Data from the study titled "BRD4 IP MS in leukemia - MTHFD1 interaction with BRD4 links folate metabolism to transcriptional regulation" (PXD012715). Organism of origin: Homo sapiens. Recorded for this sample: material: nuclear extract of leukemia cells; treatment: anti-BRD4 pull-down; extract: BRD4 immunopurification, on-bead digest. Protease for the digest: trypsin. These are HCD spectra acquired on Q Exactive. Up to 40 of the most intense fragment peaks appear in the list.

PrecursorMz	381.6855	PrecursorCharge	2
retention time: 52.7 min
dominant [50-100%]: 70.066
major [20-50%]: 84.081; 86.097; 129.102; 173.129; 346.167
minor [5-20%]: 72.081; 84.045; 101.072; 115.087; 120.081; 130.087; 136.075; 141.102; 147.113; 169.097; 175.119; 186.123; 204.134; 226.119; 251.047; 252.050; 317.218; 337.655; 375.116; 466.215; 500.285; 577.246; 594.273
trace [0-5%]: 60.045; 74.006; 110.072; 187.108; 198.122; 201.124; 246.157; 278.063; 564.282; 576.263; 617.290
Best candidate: APQC[Methylthio]LGK 0.99
Chemical formula: C31H55N9O9S2
Monoisotopic mass: 761.3564 Da
Mass error: +0.0 ppm
Explained intensity: 75%
Bond coverage: 6 of 6
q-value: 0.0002
Protein: Heterogeneous nuclear ribonucleoprotein U (HNRNPU, Q00839)
Precursor neutral mass: 761.356 Da
Fragment matches: Imm-P (70.066), Imm-Q-NH3 (84.045), Imm-K-NH3 (84.081), Imm-L/I (86.097), Imm-Q (101.072), y1-H2O (129.102), y1-NH3 (130.087), a2 (141.102), y1 (147.113), b2 (169.097), y2-H2O (186.123), y2-NH3 (187.108), internal PQ-CO (198.122), y2 (204.134), internal PQ (226.119), internal QC[Methylthio] (278.063), y3 (317.218), y6-NH3 2+ (337.655), y6 2+ (346.167), internal PQC[Methylthio] (375.116), y4 (466.215), y5-NH3 (577.246), y5 (594.273)